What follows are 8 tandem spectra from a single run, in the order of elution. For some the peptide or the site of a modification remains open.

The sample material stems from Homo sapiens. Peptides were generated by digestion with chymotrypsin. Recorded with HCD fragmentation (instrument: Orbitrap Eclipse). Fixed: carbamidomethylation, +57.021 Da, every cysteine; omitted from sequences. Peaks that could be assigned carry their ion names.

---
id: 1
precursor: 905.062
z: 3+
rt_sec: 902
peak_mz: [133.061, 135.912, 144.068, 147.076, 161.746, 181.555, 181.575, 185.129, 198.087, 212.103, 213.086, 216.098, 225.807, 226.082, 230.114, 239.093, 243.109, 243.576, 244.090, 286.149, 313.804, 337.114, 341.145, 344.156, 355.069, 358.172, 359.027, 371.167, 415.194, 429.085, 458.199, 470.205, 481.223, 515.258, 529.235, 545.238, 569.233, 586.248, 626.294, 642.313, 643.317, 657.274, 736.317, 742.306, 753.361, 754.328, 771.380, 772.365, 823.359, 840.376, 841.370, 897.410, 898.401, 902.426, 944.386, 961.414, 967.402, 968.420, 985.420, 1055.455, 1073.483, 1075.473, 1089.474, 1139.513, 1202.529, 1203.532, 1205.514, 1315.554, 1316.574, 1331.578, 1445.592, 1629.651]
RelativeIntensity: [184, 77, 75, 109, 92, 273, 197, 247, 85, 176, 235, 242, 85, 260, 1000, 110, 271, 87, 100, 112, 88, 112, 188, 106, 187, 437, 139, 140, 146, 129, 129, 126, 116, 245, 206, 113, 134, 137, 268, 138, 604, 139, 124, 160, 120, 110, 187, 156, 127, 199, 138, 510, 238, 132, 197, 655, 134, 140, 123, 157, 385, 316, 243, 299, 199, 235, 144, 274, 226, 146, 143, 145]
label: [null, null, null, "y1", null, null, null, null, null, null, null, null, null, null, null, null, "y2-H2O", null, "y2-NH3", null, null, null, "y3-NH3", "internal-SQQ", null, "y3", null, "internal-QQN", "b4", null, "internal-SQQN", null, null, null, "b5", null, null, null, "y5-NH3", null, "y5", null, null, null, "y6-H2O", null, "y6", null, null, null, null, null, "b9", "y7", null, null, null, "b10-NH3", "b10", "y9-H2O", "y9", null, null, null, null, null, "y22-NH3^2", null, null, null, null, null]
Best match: ASQQNQSGPSGNNQNQGNMQREPNQ (probable, 90%)
PTMs: none; Bond coverage: 10 of 24; Species: Homo sapiens; Order taken from the database: A1-Q4, Q6-P9, G11-Q16, G17-N18, R21-E22, P23-N24

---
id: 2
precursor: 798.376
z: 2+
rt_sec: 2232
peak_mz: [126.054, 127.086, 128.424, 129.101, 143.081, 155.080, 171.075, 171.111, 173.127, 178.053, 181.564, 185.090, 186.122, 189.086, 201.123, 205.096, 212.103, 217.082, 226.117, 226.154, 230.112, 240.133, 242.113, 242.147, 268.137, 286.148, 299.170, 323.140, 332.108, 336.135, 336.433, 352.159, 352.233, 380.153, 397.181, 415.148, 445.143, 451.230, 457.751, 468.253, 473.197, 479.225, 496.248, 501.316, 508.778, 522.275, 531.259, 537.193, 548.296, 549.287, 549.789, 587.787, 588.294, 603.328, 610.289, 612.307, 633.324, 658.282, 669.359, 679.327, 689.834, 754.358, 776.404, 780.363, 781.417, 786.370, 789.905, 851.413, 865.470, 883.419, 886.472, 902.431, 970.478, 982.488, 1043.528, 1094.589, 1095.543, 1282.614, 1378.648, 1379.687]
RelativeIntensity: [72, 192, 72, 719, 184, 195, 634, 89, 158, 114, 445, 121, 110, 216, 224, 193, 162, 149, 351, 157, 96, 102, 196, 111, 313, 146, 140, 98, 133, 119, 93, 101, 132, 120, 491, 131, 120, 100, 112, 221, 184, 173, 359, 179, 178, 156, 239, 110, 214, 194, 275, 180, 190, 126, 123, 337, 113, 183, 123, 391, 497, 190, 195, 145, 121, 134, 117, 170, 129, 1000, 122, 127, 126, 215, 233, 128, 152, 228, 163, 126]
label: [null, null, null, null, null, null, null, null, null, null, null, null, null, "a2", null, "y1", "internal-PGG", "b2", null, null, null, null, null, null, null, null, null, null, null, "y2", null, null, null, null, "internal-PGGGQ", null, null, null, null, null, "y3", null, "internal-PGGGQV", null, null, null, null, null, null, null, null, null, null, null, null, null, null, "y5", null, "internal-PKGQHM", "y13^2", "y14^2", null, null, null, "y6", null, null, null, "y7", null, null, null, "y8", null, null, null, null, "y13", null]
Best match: SEPGGGQVPKGQHMW with an M+1 precursor (confident, 99%)
PTMs: none; Bond coverage: 9 of 14; Species: Homo sapiens; Order taken from the database: P3-Q7, G11-Q12

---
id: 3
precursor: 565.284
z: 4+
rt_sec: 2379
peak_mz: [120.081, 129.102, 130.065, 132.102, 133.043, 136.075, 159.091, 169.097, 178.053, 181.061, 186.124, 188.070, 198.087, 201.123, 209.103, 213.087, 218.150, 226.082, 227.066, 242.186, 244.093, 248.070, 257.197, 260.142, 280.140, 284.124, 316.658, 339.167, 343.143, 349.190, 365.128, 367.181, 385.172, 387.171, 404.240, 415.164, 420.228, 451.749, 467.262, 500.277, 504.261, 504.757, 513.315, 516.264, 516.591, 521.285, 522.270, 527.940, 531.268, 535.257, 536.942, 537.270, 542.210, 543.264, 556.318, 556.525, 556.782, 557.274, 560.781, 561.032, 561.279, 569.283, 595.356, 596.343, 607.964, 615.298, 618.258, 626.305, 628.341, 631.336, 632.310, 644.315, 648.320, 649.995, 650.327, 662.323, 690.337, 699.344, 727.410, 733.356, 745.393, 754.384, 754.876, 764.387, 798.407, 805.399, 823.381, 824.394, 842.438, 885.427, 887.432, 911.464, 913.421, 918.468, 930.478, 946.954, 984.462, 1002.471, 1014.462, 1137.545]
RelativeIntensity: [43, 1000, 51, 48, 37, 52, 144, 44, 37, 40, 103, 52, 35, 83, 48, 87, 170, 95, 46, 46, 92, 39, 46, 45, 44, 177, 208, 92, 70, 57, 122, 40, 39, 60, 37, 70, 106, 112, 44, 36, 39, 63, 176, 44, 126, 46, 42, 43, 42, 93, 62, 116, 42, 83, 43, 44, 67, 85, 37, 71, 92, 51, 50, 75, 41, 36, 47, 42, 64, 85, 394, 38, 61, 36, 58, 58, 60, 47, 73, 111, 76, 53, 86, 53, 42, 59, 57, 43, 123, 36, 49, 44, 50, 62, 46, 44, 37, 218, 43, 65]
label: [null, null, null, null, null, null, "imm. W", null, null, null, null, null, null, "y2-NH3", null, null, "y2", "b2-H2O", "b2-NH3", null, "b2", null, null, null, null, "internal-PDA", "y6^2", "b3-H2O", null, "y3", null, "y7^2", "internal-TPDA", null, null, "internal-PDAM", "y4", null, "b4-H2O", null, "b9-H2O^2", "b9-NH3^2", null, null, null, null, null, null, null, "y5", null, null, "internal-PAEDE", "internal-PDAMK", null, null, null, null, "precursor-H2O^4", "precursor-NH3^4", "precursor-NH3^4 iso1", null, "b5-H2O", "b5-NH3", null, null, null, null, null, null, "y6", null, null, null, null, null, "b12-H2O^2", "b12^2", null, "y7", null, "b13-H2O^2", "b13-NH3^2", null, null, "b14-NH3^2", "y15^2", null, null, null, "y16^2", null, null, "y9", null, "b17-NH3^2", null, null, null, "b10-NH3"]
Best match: QDIKKPAEDEWGKTPDAMKA (confident, 99%)
PTMs: none; Bond coverage: 11 of 19; Species: Homo sapiens; Order taken from the database: Q1-D2, I3-K4, P6-W11, K19-A20

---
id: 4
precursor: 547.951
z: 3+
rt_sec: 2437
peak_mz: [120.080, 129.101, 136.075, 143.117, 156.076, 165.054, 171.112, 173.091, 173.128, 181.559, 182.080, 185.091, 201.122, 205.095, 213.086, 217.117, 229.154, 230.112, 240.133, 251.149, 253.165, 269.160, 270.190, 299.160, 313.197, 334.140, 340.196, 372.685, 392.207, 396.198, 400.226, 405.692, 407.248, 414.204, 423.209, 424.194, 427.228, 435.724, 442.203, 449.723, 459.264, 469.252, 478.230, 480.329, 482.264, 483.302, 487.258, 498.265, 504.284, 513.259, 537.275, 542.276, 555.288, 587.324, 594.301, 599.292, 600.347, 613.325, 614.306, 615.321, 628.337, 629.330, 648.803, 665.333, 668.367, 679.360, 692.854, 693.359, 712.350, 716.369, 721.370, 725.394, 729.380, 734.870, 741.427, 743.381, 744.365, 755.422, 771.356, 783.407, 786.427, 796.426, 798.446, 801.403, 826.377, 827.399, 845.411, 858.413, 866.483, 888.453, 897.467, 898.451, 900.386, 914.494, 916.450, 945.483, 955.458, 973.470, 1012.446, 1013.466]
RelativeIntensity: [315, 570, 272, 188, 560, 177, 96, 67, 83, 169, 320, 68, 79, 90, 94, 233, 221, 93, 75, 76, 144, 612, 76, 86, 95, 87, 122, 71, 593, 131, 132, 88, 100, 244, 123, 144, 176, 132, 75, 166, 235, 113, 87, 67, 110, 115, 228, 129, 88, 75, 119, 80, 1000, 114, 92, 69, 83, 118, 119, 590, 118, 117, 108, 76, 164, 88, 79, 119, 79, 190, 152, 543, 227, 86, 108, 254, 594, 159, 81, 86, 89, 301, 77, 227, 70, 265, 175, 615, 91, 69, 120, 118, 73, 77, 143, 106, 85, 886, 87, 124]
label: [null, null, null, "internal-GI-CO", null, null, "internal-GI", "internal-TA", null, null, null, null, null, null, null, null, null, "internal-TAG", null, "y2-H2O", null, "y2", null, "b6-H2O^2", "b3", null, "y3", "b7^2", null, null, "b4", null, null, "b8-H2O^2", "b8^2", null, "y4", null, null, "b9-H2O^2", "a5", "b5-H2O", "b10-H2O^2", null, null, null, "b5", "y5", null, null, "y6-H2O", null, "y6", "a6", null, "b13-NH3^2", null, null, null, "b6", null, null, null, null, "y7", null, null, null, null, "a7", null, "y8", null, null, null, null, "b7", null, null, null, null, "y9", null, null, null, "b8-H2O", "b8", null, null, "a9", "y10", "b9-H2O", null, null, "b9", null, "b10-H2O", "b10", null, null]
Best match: RGVSSQETAGIGASAHL with an M+1 precursor (confident, 99%)
PTMs: none; Bond coverage: 13 of 16; Species: Homo sapiens; Order taken from the database: R1-V3, H16-L17

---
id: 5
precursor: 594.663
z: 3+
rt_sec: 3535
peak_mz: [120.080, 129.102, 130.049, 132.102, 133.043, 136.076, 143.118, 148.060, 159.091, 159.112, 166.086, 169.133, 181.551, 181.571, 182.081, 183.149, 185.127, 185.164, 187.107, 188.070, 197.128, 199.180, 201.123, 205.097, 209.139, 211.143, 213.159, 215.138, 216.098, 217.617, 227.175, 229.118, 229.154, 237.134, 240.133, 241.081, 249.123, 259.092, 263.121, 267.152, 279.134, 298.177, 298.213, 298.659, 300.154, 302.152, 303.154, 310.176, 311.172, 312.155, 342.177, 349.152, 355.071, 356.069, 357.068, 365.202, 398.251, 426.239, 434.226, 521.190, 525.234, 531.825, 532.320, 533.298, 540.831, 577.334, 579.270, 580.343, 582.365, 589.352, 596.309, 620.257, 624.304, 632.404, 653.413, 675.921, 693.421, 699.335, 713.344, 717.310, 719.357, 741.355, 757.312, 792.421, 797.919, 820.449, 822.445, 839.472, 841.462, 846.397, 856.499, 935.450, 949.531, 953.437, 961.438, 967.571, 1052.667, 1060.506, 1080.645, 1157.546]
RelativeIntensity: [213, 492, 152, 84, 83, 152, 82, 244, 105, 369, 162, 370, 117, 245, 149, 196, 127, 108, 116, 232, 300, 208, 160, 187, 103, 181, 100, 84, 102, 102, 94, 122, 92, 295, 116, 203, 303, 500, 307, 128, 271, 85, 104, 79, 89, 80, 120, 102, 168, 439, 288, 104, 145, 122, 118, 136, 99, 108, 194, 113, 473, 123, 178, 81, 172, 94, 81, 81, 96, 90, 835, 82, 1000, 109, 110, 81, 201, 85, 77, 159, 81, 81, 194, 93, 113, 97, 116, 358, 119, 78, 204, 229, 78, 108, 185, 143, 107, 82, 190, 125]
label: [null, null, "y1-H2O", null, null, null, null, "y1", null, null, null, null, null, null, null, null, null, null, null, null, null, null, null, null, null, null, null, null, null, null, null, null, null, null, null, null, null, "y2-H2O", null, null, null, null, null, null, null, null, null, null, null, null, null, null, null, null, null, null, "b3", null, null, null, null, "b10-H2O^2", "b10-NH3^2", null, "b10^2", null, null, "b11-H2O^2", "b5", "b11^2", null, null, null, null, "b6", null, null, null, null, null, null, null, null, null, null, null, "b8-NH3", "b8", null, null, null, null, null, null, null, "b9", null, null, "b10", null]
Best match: QLRIAAGEKIPLSQEE (confident, 99%)
PTMs: none; Bond coverage: 8 of 15; Species: Homo sapiens; Order taken from the database: Q1-R3, I4-A5, G7-E8, L12-E15

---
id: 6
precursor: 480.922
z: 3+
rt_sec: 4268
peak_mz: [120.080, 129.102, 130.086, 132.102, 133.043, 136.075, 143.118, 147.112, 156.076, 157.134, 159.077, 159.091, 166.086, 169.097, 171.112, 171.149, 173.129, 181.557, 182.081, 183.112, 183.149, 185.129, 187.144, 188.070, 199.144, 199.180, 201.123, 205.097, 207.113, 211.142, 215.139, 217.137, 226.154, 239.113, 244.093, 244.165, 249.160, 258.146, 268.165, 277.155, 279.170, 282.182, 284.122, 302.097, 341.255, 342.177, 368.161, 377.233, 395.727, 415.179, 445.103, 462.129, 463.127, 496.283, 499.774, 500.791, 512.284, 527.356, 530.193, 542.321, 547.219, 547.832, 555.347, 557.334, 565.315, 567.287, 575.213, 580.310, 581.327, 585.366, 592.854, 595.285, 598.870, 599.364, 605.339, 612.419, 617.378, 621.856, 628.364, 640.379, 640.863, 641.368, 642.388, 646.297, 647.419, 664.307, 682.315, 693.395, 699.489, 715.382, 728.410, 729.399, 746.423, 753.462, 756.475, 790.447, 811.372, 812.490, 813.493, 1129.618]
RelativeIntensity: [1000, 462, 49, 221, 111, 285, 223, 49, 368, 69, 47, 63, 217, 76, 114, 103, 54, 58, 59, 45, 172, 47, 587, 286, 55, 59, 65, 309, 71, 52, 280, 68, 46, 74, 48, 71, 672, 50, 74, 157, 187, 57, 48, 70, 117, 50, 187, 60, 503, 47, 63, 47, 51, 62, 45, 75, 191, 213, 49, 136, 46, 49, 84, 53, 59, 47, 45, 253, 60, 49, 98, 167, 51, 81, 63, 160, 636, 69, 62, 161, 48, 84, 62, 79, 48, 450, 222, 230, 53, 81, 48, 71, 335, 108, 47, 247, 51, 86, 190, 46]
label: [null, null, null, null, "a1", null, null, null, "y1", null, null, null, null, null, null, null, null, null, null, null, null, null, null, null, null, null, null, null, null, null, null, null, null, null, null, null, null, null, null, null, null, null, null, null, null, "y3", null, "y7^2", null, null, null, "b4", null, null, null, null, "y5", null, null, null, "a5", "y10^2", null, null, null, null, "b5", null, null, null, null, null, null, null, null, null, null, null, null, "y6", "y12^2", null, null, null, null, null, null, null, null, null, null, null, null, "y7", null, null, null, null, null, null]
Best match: CGEDLIIKGISVH (probable, 90%)
PTMs: only the fixed ones; Bond coverage: 9 of 12; Species: Homo sapiens; Order taken from the database: G2-E3, G9-I10, S11-V12

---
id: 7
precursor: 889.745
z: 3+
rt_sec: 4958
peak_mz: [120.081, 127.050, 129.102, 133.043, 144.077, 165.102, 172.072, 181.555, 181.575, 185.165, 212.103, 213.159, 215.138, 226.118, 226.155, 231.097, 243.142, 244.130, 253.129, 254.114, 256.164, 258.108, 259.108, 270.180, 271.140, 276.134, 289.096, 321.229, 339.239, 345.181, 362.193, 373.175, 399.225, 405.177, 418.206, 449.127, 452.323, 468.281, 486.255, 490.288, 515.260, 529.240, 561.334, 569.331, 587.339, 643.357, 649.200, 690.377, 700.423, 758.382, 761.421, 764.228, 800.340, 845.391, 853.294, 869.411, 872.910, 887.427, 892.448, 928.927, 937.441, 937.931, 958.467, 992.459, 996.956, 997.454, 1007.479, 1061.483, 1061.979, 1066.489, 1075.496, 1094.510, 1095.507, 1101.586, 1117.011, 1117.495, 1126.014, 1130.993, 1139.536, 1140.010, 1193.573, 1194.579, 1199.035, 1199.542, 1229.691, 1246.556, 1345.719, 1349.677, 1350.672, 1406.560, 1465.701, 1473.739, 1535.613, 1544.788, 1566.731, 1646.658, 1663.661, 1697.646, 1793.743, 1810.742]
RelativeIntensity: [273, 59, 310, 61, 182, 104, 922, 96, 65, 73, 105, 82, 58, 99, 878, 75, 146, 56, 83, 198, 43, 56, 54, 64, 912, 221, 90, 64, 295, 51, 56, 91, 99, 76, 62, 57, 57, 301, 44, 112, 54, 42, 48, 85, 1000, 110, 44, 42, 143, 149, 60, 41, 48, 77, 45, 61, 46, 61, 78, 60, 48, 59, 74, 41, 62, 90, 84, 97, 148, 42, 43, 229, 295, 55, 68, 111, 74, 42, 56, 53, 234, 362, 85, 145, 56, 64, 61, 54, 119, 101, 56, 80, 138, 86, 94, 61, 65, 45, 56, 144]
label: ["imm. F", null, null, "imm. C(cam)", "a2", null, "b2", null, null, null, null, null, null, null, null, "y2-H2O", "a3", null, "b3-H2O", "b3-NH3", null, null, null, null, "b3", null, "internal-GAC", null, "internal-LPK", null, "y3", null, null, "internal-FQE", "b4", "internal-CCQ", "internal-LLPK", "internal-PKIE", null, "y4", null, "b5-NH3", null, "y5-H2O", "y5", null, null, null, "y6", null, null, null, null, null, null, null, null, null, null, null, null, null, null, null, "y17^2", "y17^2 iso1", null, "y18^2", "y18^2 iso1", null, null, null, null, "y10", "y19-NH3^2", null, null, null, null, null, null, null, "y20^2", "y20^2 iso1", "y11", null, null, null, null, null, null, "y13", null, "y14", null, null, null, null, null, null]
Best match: NGVFQECCQAEDKGACLLPKIET (confident, 99%)
PTMs: only the fixed ones; Bond coverage: 13 of 22; Species: Bos taurus; Order taken from the database: N1-G2, C7-Q9, E11-D12, G14-L17, I21-T23

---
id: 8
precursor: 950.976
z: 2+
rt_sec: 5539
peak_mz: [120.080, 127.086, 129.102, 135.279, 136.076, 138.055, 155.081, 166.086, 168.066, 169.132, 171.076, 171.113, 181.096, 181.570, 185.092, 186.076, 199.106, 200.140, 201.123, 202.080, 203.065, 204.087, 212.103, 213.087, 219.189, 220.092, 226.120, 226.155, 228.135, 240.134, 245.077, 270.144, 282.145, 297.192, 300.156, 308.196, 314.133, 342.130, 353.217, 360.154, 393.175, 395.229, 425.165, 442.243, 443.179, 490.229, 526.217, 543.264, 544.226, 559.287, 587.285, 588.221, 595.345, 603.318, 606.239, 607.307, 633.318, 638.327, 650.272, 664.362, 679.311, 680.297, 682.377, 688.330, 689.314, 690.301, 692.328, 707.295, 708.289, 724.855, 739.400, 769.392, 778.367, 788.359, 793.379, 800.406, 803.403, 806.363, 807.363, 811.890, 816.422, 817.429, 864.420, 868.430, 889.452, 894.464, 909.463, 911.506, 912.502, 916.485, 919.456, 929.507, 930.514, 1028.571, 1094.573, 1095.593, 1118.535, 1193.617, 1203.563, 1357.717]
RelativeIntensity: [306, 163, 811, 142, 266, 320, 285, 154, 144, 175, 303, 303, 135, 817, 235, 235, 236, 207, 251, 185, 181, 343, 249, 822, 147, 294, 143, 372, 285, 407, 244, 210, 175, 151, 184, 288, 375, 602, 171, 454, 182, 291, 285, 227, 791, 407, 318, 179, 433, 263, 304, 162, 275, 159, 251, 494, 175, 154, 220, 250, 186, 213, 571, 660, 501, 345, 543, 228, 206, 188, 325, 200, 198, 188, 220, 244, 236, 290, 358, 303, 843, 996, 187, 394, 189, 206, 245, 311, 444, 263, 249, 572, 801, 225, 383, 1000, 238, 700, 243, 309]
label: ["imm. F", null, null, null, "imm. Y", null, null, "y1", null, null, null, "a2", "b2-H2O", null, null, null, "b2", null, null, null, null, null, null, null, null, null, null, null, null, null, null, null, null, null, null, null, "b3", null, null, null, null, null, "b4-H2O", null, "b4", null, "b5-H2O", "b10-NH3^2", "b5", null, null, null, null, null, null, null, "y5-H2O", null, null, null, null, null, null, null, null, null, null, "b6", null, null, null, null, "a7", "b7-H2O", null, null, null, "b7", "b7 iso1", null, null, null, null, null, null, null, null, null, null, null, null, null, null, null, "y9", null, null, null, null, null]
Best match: TPDETYVPKAFDEKLF with an M+1 precursor (possible, 55%)